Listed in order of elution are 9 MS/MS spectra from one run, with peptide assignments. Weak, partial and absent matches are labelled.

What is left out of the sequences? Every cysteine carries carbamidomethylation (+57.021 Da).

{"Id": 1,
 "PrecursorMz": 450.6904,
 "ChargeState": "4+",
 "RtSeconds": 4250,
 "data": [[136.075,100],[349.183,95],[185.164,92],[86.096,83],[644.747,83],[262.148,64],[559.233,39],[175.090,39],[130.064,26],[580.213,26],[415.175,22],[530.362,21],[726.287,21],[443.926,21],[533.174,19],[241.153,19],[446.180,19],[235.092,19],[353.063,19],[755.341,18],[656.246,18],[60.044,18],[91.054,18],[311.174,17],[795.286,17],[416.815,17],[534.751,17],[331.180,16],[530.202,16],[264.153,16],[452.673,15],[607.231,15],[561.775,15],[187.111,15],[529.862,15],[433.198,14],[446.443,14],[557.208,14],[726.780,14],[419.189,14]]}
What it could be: none found

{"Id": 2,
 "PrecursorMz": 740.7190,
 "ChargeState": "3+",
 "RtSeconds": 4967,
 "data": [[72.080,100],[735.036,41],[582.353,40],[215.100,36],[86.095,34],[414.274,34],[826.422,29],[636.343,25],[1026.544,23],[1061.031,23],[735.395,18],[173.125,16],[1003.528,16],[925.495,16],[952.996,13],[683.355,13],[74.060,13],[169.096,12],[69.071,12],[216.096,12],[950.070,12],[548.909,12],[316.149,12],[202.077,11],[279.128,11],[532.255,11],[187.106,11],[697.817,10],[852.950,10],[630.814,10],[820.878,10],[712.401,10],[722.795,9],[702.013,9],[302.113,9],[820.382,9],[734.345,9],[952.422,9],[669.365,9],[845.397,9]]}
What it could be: none found

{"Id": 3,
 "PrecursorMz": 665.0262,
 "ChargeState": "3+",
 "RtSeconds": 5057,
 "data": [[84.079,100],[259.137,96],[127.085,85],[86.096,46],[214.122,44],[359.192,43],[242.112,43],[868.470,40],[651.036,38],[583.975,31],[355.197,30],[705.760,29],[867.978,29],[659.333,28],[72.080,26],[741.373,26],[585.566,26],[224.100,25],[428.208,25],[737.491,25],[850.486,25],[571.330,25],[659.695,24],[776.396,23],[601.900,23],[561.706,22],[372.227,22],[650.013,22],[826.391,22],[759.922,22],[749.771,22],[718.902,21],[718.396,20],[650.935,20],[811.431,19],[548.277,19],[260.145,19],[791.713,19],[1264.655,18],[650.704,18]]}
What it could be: no peptide assigned

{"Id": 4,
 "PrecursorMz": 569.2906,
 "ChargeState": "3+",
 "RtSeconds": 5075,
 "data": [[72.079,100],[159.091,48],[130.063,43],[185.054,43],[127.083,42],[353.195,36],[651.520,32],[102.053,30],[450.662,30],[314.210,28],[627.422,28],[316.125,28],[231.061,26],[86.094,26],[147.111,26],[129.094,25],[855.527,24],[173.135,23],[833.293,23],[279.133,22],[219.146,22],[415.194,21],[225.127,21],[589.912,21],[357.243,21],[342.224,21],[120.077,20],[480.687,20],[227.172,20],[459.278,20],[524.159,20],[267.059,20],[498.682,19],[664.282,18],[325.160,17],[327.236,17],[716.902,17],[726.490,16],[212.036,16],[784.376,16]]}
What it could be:
1. DDADFTWEVVK[Carbamyl]PLK 0.30
2. DDADFTWEVVKPLK[Carbamyl] 0.10
3. another sequence or form 0.60
Too few site-determining ions to place the modification firmly.
Marked peaks for the leading candidate: {"72.079": "immonium V", "86.094": "immonium L/I", "102.053": "immonium E", "147.111": "y1", "159.091": "immonium W", "231.061": "b2", "314.210": "y5(2+)", "357.243": "y3", "415.194": "internal WEV", "627.422": "y5", "726.490": "y6", "855.527": "y7"}

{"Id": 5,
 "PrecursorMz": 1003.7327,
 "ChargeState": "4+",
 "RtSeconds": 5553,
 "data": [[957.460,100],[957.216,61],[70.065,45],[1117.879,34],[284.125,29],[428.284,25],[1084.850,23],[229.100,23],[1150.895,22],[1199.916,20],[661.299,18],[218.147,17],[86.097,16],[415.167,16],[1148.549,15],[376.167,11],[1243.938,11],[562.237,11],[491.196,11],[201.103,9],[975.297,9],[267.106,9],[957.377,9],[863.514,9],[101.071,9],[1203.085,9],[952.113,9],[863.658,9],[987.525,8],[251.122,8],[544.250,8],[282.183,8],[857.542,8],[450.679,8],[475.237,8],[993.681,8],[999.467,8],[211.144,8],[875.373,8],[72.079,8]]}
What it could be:
1. DAPMFVVGVNEHEYKPELDIVSNASCTTNCLAPLAK with a sodium ion in place of a proton (+21.982 Da); the site is not settled 0.40
2. another sequence or form 0.60
Marked peaks: {"70.065": "immonium P", "72.079": "immonium V", "86.097": "immonium L/I", "211.144": "internal PL", "218.147": "y2", "229.100": "internal PM", "282.183": "internal LAP", "284.125": "b3", "376.167": "internal PMF", "415.167": "b4", "428.284": "y4", "475.237": "internal PMFV", "562.237": "b5", "661.299": "b6", "957.216": "y34(4+)", "957.460": "y34(4+) 13C", "987.525": "y9", "999.467": "precursor-NH3(4+)", "1084.850": "y29(3+)", "1117.879": "y30(3+)", "1148.549": "y21(2+)", "1150.895": "y31(3+)", "1199.916": "y32(3+)", "1203.085": "b21(2+)"}

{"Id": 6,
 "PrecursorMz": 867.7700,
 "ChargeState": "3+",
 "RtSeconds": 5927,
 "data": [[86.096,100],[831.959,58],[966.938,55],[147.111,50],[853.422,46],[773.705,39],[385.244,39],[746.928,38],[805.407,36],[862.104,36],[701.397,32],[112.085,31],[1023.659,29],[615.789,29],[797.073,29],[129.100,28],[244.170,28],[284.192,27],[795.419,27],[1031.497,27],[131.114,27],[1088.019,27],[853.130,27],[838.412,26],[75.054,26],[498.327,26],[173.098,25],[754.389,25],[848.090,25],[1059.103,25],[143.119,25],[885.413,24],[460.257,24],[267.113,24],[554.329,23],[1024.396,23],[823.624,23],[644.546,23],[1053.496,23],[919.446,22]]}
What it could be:
1. GILTLK[Carbamyl]YPIEHGIVSNWDDMEK 0.40
2. another sequence or form 0.60
Marked peaks: {"86.096": "immonium L/I", "129.100": "y1-H2O", "143.119": "a2", "147.111": "y1", "284.192": "b3", "385.244": "b4", "498.327": "b5", "862.104": "precursor-NH3(3+)", "885.413": "y15(2+)", "966.938": "y16(2+)", "1024.396": "y8"}

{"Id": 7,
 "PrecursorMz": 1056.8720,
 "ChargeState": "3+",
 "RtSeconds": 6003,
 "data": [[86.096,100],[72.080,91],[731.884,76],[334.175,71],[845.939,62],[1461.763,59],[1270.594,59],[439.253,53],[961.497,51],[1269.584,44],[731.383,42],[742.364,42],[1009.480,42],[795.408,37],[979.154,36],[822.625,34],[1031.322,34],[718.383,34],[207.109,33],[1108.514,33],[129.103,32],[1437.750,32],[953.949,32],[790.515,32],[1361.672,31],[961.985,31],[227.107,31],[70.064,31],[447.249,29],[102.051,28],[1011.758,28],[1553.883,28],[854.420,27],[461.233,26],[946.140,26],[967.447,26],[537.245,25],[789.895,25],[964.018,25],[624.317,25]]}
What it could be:
1. YAVICQENGLVPIVEPEILVDGPHDIEK with a sodium ion in place of a proton (+21.982 Da); the site is not settled 0.40
2. another sequence or form 0.60
Marked peaks: {"70.064": "immonium P", "72.080": "immonium V", "86.096": "immonium L/I", "129.103": "y1-H2O", "207.109": "a2", "334.175": "b3", "731.383": "y13(2+)", "795.408": "y7", "961.497": "y17(2+)", "1009.480": "y9", "1361.672": "y24(2+)", "1461.763": "y13"}

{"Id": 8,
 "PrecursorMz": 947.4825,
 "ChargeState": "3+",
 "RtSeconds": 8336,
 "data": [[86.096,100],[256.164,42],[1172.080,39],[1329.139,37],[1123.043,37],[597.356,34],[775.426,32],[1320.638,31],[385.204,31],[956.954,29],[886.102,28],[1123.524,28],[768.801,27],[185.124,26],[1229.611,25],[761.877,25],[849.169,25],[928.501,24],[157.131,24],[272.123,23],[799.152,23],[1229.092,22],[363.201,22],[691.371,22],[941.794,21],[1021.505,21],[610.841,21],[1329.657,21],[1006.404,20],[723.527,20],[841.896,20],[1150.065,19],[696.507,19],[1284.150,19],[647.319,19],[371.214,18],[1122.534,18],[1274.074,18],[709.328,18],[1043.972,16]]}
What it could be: no reliable match

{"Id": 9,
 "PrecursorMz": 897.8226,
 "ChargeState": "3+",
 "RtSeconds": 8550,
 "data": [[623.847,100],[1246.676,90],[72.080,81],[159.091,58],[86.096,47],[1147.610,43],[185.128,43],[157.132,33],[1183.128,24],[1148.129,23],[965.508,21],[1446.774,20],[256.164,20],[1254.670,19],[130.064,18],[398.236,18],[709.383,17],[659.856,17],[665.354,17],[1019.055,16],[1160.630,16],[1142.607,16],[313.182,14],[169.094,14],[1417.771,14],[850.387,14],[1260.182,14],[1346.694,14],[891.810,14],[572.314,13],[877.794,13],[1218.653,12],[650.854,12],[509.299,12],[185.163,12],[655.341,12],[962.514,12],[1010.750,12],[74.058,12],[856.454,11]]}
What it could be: no peptide assigned

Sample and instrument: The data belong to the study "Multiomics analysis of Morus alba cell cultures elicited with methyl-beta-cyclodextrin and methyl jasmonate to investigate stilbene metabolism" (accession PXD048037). The sample was taken from Morus alba. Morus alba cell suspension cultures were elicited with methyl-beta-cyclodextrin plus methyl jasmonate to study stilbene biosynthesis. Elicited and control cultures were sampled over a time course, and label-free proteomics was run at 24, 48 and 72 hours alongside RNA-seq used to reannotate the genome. enzyme=trypsin. Instrument and fragmentation method: 6550 iFunnel Q-TOF LC/MS, CID.